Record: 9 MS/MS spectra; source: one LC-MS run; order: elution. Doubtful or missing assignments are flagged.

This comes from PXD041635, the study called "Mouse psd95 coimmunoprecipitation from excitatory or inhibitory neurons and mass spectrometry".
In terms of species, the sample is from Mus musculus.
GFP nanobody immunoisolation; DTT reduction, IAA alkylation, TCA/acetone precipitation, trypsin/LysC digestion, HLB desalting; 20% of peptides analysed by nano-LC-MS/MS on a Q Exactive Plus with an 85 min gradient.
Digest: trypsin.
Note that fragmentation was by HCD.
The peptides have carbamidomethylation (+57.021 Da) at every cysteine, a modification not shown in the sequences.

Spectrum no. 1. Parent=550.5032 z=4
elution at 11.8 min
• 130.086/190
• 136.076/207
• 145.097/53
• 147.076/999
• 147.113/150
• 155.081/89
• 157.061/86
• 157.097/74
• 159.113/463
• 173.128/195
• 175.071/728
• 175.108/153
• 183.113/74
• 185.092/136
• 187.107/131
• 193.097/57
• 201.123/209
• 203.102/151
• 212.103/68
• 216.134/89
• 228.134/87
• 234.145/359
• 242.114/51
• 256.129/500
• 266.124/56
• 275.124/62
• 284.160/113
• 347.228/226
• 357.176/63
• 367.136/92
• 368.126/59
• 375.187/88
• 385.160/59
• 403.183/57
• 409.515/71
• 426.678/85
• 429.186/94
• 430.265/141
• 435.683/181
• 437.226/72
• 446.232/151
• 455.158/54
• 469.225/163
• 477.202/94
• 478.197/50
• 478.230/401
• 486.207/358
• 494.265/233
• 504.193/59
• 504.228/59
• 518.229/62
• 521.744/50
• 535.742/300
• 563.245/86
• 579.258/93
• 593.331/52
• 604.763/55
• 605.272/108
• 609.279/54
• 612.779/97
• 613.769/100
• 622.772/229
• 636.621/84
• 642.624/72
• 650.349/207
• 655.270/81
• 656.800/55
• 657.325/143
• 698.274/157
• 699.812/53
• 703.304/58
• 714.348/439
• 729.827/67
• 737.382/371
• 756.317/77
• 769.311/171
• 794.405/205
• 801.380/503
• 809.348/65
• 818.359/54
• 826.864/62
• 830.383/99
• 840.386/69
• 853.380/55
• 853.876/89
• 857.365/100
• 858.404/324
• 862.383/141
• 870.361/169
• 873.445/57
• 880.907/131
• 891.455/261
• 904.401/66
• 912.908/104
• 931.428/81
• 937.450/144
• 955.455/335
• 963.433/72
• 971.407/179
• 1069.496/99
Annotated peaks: 130.086 = y1-17, 136.076 = Y immonium, 147.076 = a2, 147.113 = y1, 155.081 = int. PG, 157.061 = b2-18, 159.113 = int. SV-28, 173.128 = int. VT-28, 175.071 = b2, 175.108 = int. TT-28, 183.113 = int. VT-18, 185.092 = int. TT-18, 187.107 = int. SV, 201.123 = int. VT, 203.102 = int. TT, 212.103 = int. NP, 216.134 = y2-18, 234.145 = y2, 242.114 = int. PGS, 256.129 = b3-18, 266.124 = int. AGH, 275.124 = int. HH, 347.228 = y3, 357.176 = b4-18, 367.136 = int. HN(deam)N, 368.126 = int. GYM(ox), 375.187 = b4, 403.183 = int. AGHH, 430.265 = y4-64, 446.232 = y9-64^2, 455.158 = int. SGYM(ox), 469.225 = y9-18^2, 478.230 = y9^2, 494.265 = y4, 504.193 = int. HHN(deam)N, 593.331 = y5-64, 613.769 = b12-18^2, 622.772 = b12^2, 642.624 = y18^3, 650.349 = y6-64, 657.325 = y5, 699.812 = b14^2, 714.348 = y6, 729.827 = y13^2, 737.382 = y7-64, 794.405 = y8-64, 801.380 = y7, 818.359 = y15-17^2, 826.864 = y15^2, 830.383 = y16-64^2, 840.386 = y8-18, 853.876 = y16-17^2, 858.404 = y8, 862.383 = y16^2, 880.907 = y17-64^2, 891.455 = y9-64, 904.401 = y17-17^2, 912.908 = y17^2, 931.428 = y18-64^2, 937.450 = y9-18, 955.455 = y9, 963.433 = y18^2, 1069.496 = y10
Plausible peptides: {"SSVTTAGHHHN(deam)NPGSGYM(ox)LSK": 0.50, "SSVTTAGHHHNN(deam)PGSGYM(ox)LSK": 0.45}
Positional isomers that this scan does not fully resolve.

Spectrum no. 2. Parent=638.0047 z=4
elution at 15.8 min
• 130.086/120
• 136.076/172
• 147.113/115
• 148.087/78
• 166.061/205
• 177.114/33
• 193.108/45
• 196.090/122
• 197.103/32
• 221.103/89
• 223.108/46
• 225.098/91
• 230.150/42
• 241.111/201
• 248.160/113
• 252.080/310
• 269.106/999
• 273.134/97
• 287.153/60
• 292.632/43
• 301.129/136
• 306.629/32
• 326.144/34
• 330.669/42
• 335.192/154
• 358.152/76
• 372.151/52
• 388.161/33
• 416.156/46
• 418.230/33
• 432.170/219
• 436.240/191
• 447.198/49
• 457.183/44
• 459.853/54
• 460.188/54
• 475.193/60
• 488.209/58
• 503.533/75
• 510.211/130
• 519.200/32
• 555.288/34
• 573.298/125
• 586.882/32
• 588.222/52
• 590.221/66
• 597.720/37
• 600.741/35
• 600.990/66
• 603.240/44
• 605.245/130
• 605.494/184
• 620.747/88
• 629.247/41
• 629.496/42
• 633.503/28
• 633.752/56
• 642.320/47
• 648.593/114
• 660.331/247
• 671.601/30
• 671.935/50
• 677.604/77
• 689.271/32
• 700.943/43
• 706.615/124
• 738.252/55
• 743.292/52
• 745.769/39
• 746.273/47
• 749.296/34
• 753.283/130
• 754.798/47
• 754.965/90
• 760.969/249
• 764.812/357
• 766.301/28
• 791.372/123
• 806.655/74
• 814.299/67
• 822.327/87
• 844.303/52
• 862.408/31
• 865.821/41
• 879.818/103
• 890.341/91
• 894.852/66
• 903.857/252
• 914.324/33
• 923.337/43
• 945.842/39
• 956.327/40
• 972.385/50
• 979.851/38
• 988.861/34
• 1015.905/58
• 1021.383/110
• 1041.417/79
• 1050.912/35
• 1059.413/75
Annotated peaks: 130.086 = y1-17, 136.076 = Y immonium, 147.113 = y1, 230.150 = y2-18, 241.111 = a2, 248.160 = y2, 269.106 = b2, 287.153 = y5^2, 326.144 = int. SHT, 330.669 = y6^2, 335.192 = y3, 372.151 = b6^2, 388.161 = int. HYS, 416.156 = int. HYD, 418.230 = y4-18, 432.170 = b3, 436.240 = y4, 475.193 = int. HYSS, 488.209 = int. DTRD, 503.533 = b12^3, 519.200 = b4, 555.288 = y5-18, 573.298 = y5, 588.222 = b5-18, 642.320 = y6-18, 660.331 = y6, 743.292 = b6, 754.798 = b12^2, 1021.383 = b8
Plausible peptides: {"MHYSSHYDTRDDCAM(ox)SHTSTK at M+3": 0.90}
Calculated monoisotopic mass: 2545.0057 Da

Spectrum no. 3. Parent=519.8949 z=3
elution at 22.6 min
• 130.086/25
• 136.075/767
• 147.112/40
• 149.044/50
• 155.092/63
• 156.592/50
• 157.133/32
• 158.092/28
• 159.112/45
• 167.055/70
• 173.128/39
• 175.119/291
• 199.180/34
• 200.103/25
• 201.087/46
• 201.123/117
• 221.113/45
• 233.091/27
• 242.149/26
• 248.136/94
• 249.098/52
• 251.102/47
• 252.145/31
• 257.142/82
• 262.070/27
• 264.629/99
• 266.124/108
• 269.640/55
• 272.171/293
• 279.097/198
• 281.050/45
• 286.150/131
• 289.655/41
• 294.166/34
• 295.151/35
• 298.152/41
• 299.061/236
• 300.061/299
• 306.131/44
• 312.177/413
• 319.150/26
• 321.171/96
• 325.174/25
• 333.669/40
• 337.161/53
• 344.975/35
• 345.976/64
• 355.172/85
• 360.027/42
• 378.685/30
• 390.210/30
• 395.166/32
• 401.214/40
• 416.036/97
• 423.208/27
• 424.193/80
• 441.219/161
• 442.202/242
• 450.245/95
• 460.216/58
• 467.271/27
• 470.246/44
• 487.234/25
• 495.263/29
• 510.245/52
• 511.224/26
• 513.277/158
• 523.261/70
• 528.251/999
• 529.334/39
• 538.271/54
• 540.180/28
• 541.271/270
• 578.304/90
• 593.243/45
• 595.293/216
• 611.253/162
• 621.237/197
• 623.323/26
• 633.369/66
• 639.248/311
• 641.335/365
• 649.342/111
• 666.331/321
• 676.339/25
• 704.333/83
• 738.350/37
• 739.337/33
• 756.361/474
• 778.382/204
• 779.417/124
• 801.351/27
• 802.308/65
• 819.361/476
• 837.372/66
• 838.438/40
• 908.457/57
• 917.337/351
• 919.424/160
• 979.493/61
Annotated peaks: 136.075 = Y immonium, 156.592 = y2^2, 158.092 = y1-17, 173.128 = int. IS-28, 175.119 = y1, 201.123 = int. IS, 221.113 = y3^2, 251.102 = int. YD-28, 264.629 = y4^2, 279.097 = int. YD, 286.150 = b2, 294.166 = y2-18, 295.151 = y2-17, 312.177 = y2, 321.171 = y5^2, 355.172 = b3-98, 378.685 = y6^2, 423.208 = y3-18, 424.193 = y3-17, 441.219 = y3, 442.202 = b4-98, 460.216 = y7^2, 487.234 = precursor-98^3, 510.245 = y4-18, 511.224 = y4-17, 528.251 = y4, 540.180 = b4, 541.271 = b5-98, 611.253 = a5, 621.237 = b5-18, 623.323 = y5-18, 639.248 = b5, 641.335 = y5, 704.333 = b6-98, 738.350 = y6-18, 739.337 = y6-17, 756.361 = y6, 802.308 = b6, 819.361 = b7-98, 917.337 = b7, 919.424 = y7
Plausible peptides: {"RES(ph)SVYDISEHR": 0.85, "RESS(ph)VYDISEHR": 0.15}
Positional isomers that this scan does not fully resolve.
Calculated monoisotopic mass: 1556.6621 Da

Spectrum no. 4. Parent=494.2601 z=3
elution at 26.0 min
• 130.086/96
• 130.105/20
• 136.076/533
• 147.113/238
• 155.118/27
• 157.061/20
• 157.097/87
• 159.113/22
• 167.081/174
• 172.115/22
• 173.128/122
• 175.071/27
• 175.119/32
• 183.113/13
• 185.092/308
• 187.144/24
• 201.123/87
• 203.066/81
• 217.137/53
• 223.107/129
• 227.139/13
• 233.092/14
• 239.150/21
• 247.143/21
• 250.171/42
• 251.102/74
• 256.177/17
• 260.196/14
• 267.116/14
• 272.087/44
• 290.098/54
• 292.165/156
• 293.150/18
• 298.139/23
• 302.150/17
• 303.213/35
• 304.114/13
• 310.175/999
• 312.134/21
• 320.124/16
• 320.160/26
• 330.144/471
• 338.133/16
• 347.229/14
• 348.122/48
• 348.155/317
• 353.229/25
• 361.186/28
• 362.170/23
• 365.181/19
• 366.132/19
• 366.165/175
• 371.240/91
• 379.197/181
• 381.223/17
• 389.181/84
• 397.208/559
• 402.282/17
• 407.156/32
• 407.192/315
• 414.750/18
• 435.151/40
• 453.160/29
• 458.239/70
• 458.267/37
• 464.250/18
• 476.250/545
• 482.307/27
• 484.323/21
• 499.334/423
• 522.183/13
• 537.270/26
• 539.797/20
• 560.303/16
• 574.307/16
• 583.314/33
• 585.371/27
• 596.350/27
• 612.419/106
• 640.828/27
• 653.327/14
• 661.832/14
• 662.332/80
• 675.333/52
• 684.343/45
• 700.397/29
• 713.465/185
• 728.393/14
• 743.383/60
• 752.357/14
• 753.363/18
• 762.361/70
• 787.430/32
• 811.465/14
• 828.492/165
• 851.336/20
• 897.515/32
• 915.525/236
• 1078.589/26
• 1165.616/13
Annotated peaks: 130.086 = y1-17, 136.076 = Y immonium, 147.113 = y1, 173.128 = a2, 183.113 = b2-18, 201.123 = b2, 250.171 = y4^2, 272.087 = int. SDS-18, 290.098 = int. SDS, 298.139 = b3-18, 303.213 = y2, 304.114 = int. SN(deam)T, 320.124 = int. SYS-18, 338.133 = int. SYS, 353.229 = int. PVR, 366.132 = int. DSY, 402.282 = y3, 414.750 = y7^2, 453.160 = int. SDSY, 458.267 = y8^2, 482.307 = y4-17, 499.334 = y4, 539.797 = y9^2, 574.307 = y10-18^2, 583.314 = y10^2, 612.419 = y5, 640.828 = y11^2, 675.333 = y12-18^2, 684.343 = y12^2, 713.465 = y6, 811.465 = y7-17, 828.492 = y7, 851.336 = b8-18, 897.515 = y8-18, 915.525 = y8, 1078.589 = y9, 1165.616 = y10
Plausible peptides: {"LSDSYSN(deam)TLPVRK": 0.99}
Calculated monoisotopic mass: 1479.7569 Da | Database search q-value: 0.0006

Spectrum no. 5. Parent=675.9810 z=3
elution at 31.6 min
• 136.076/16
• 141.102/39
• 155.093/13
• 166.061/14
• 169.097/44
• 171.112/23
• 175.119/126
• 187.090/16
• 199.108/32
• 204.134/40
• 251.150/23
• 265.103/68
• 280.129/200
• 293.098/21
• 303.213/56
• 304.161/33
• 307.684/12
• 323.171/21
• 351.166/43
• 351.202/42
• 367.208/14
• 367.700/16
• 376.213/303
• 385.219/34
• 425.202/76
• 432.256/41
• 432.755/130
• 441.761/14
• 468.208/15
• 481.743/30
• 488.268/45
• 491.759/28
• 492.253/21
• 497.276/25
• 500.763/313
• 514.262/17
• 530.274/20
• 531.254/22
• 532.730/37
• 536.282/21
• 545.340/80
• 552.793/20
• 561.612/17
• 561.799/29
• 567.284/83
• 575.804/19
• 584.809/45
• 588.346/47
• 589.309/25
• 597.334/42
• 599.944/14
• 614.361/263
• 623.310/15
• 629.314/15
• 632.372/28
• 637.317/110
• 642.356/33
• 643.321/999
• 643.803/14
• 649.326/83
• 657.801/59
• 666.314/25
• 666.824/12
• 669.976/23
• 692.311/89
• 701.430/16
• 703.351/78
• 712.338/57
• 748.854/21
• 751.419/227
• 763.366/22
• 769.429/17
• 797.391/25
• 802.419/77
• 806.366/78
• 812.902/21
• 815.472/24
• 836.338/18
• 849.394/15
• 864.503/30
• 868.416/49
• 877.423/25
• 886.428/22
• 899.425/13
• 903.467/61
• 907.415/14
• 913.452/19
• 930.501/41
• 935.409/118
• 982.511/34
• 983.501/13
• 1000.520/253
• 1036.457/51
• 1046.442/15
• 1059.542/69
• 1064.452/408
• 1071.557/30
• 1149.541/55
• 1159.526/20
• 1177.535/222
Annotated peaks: 136.076 = Y immonium, 175.119 = y1, 251.150 = int. IH, 304.161 = y2, 307.684 = y5-98^2, 367.208 = b3-18, 376.213 = y6-98^2, 385.219 = b3, 425.202 = y6^2, 432.256 = y3, 432.755 = y7-98^2, 468.208 = b7^2, 481.743 = y7^2, 497.276 = y8-98^2, 514.262 = b4, 532.730 = b8^2, 545.340 = y4, 561.799 = y9-98^2, 599.944 = y13^3, 614.361 = y5-98, 643.321 = precursor-98^3, 657.801 = b10^2, 669.976 = precursor-18^3, 692.311 = b11-98^2, 712.338 = y5, 748.854 = b12-98^2, 751.419 = y6-98, 806.366 = b6, 812.902 = b13-98^2, 849.394 = y6, 864.503 = y7-98, 877.423 = b14-98^2, 907.415 = a7, 935.409 = b7, 1036.457 = a8, 1046.442 = b8-18, 1064.452 = b8, 1149.541 = a9, 1159.526 = b9-18, 1177.535 = b9
Plausible peptides: {"LDREYEEEIHS(ph)LKER": 0.99}
Calculated monoisotopic mass: 2024.9204 Da | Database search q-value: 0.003

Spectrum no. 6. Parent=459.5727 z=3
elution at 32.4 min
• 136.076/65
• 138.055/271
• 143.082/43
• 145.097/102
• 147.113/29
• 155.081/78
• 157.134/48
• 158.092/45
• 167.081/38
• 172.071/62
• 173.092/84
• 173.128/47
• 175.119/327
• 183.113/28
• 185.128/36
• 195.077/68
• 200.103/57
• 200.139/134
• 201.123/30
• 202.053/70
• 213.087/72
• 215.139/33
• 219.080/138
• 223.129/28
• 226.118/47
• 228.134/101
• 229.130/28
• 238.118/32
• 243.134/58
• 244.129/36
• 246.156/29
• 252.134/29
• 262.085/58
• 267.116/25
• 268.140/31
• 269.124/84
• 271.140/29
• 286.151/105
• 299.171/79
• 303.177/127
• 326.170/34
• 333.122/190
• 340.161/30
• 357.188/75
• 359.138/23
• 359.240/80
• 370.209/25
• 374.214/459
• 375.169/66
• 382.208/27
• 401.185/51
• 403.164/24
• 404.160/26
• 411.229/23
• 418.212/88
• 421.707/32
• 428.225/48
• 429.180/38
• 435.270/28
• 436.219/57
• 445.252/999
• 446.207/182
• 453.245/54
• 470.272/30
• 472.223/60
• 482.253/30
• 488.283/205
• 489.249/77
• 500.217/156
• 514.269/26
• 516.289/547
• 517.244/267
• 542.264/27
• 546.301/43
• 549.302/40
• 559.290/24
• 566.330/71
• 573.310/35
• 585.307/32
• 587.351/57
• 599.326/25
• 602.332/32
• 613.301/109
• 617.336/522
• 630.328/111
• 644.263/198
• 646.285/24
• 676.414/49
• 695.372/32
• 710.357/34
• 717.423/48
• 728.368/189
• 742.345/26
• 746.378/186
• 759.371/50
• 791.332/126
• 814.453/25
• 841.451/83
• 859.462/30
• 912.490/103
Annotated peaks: 143.082 = int. AA, 145.097 = int. TA-28, 155.081 = b2-64, 157.134 = int. LA-28, 158.092 = y1-17, 173.092 = int. TA, 175.119 = y1, 185.128 = int. LA, 200.103 = int. AQ, 200.139 = int. NL-28, 215.139 = int. LE-28, 219.080 = b2, 223.129 = y4^2, 226.118 = int. TAA-18, 228.134 = int. NL, 243.134 = int. LE, 244.129 = int. TAA, 262.085 = int. M(ox)N, 269.124 = b3-64, 271.140 = int. AAQ, 286.151 = y2-17, 299.171 = int. NLA, 303.177 = y2, 333.122 = b3, 357.188 = y3-17, 374.214 = y3, 375.169 = int. M(ox)NL, 382.208 = b4-64, 418.212 = a4, 428.225 = y4-17, 429.180 = b4-17, 445.252 = y4, 446.207 = b4, 453.245 = b5-64, 489.249 = a5, 500.217 = b5-17, 516.289 = y5, 517.244 = b5, 566.330 = b6-64, 599.326 = y6-18, 602.332 = a6, 613.301 = b6-17, 617.336 = y6, 630.328 = b6, 695.372 = b7-64, 728.368 = y7-18, 742.345 = b7-17, 746.378 = y7, 759.371 = b7, 841.451 = y8-18, 859.462 = y8, 912.490 = y9-18
Plausible peptides: {"AM(ox)NLALETAAAQR at M+1": 0.99}
Calculated monoisotopic mass: 1374.6925 Da | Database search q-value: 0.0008

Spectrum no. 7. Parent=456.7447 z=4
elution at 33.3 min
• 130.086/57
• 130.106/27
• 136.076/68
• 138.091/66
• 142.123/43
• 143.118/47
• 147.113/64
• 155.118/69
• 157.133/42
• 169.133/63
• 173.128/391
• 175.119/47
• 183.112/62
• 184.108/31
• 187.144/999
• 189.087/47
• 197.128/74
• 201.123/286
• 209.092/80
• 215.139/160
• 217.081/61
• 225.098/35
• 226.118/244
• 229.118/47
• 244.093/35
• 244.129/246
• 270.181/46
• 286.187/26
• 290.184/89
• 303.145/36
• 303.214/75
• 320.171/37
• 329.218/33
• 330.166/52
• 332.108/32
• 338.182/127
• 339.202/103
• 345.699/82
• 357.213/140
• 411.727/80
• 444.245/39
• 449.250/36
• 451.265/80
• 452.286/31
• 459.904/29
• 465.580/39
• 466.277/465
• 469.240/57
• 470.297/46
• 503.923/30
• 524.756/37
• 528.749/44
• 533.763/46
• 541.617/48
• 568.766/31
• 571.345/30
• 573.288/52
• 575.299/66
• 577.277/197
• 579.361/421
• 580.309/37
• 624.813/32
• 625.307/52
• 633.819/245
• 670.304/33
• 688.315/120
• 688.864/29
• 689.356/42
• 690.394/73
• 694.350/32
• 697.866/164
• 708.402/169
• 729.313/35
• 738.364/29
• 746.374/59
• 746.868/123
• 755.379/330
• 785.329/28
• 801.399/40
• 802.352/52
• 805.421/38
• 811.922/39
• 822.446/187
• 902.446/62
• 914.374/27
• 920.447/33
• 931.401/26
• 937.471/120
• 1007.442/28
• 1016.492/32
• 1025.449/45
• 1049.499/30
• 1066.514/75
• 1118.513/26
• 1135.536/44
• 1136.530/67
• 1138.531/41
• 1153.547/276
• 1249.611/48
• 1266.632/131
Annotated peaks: 130.086 = y1-17, 136.076 = Y immonium, 147.113 = y1, 173.128 = a2, 183.112 = b2-18, 187.144 = int. TI-28, 189.087 = int. SE-28, 197.128 = int. TI-18, 201.123 = b2, 215.139 = int. TI, 217.081 = int. SE, 229.118 = int. ID, 244.093 = int. NE, 244.129 = int. DK, 286.187 = y2-17, 290.184 = y4^2, 303.214 = y2, 320.171 = int. YR, 329.218 = int. KLS, 330.166 = int. TID, 332.108 = int. SED, 345.699 = y5-18^2, 357.213 = int. IDK, 411.727 = y6^2, 444.245 = int. DKLS, 449.250 = y3-17, 465.580 = y11^3, 466.277 = y3, 469.240 = y7^2, 470.297 = int. IDKL, 503.923 = y12^3, 524.756 = y8-18^2, 533.763 = y8^2, 541.617 = y13^3, 568.766 = y9-17^2, 575.299 = y14^3, 577.277 = y9^2, 579.361 = y4, 624.813 = y10-18^2, 625.307 = y10-17^2, 633.819 = y10^2, 688.864 = y11-18^2, 689.356 = y11-17^2, 690.394 = y5-18, 697.866 = y11^2, 708.402 = y5, 746.374 = y12-18^2, 746.868 = y12-17^2, 755.379 = y12^2, 805.421 = y6-17, 811.922 = y13^2, 822.446 = y6, 920.447 = y7-17, 937.471 = y7, 1066.514 = y8, 1135.536 = y9-18, 1136.530 = y9-17, 1153.547 = y9, 1249.611 = y10-17, 1266.632 = y10
Plausible peptides: {"VTIDKLSEDNELYRK at M+1": 0.99}
Calculated monoisotopic mass: 1821.9472 Da | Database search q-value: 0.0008

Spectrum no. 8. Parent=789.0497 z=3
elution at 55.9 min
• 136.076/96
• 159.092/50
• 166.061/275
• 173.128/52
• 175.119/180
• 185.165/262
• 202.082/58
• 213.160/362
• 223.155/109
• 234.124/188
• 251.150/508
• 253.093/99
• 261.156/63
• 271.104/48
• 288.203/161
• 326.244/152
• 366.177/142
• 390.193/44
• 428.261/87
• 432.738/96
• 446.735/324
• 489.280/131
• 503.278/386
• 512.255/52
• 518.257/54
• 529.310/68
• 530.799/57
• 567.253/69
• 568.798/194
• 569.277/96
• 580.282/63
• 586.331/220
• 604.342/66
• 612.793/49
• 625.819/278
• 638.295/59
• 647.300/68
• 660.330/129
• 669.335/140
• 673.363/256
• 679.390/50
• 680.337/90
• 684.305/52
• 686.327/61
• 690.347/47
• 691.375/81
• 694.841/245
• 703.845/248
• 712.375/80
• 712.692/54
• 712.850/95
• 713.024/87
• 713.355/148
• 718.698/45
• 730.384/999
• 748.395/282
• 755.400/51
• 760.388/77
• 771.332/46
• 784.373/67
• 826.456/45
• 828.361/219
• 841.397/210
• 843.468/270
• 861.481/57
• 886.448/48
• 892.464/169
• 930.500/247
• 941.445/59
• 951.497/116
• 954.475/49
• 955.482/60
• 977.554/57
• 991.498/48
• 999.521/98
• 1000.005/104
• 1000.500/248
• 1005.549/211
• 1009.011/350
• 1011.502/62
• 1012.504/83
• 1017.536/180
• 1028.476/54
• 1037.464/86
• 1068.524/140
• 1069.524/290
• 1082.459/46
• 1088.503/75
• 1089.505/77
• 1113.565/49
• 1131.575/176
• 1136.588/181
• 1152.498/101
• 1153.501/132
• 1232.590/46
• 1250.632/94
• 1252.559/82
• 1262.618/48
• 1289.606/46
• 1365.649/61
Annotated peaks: 175.119 = y1, 202.082 = int. NS, 223.155 = a2, 251.150 = b2, 253.093 = int. HD, 288.203 = y2, 366.177 = b3, 428.261 = y4-98, 446.735 = b7^2, 503.278 = b8^2, 529.310 = y5-98, 568.798 = b9^2, 586.331 = y6-98, 625.819 = b10^2, 660.330 = b11-18^2, 669.335 = b11^2, 673.363 = y7-98, 684.305 = y6, 703.845 = b12-18^2, 712.850 = b12^2, 713.355 = b12^2 isotope, 730.384 = y8-98, 760.388 = b13-18^2, 771.332 = y7, 828.361 = y8, 843.468 = y9-98, 892.464 = b7, 930.500 = y10-98, 941.445 = y9, 951.497 = y18-98^2, 977.554 = a8, 1005.549 = b8, 1009.011 = y19-98^2, 1017.536 = y11-98, 1028.476 = y10, 1131.575 = y12-98, 1136.588 = b9, 1250.632 = b10, 1262.618 = y13-98
Plausible peptides: {"IHDLREQLMNSSLGSGTAS(ph)LR": 0.95}
Calculated monoisotopic mass: 2364.1257 Da

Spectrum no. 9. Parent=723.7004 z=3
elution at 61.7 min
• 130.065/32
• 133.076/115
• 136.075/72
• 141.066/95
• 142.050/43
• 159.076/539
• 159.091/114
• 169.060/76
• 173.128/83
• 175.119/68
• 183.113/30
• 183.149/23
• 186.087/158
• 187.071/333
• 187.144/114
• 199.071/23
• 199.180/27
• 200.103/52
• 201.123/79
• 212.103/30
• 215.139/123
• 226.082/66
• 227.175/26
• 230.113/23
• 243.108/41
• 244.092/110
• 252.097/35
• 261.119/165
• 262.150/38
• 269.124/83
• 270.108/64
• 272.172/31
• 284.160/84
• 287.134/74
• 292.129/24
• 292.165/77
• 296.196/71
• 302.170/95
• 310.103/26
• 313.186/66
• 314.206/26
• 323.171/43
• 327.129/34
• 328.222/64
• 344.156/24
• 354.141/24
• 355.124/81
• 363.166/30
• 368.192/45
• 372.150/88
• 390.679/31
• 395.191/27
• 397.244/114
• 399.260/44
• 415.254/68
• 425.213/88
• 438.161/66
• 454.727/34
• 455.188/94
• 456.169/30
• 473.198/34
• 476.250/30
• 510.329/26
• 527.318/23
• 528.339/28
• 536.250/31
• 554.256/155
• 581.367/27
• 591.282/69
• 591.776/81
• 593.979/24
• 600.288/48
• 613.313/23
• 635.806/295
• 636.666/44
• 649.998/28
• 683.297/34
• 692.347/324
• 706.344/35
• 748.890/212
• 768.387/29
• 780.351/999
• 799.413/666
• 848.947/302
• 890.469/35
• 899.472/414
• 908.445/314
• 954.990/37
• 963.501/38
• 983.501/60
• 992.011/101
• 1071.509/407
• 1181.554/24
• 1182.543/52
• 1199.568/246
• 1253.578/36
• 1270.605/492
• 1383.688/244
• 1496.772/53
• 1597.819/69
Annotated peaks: 136.075 = Y immonium, 159.076 = a2, 169.060 = b2-18, 173.128 = int. TV-28, 175.119 = y1, 183.113 = int. TV-18, 186.087 = int. GQ, 187.071 = b2, 187.144 = int. TI-28, 199.180 = int. II-28, 200.103 = int. AQ, 201.123 = int. TV, 212.103 = int. QT-18, 215.139 = int. TI, 226.082 = b3-18, 227.175 = int. II, 230.113 = int. QT, 244.092 = b3, 262.150 = y2, 269.124 = int. GQT-18, 284.160 = int. TVT-18, 287.134 = int. GQT, 292.129 = int. QY, 292.165 = int. YK, 296.196 = int. VTI-18, 302.170 = int. TVT, 313.186 = int. IAQ, 314.206 = int. VTI, 328.222 = int. TII, 344.156 = a4, 354.141 = b4-18, 355.124 = b4-17, 363.166 = int. AQY, 372.150 = b4, 390.679 = y6^2, 399.260 = int. TIIA, 415.254 = int. TVTI, 425.213 = y3, 454.727 = y7^2, 455.188 = b5-18, 456.169 = b5-17, 473.198 = b5, 476.250 = int. IAQY, 554.256 = y4, 591.282 = y9-18^2, 591.776 = y9-17^2, 600.288 = y9^2, 635.806 = y10^2, 683.297 = y5, 692.347 = y11^2, 748.890 = y12^2, 768.387 = b8-18, 780.351 = y6, 799.413 = y13^2, 848.947 = y14^2, 890.469 = y15-18^2, 908.445 = y7, 954.990 = y16-17^2, 963.501 = y16^2, 983.501 = y17-17^2, 992.011 = y17^2, 1071.509 = y8, 1181.554 = y9-18, 1182.543 = y9-17, 1199.568 = y9, 1253.578 = y10-17, 1270.605 = y10, 1383.688 = y11, 1496.772 = y12, 1597.819 = y13
Plausible peptides: {"N(deam)AGQTVTIIAQYKPEEYSR": 0.90}
Calculated monoisotopic mass: 2168.0750 Da | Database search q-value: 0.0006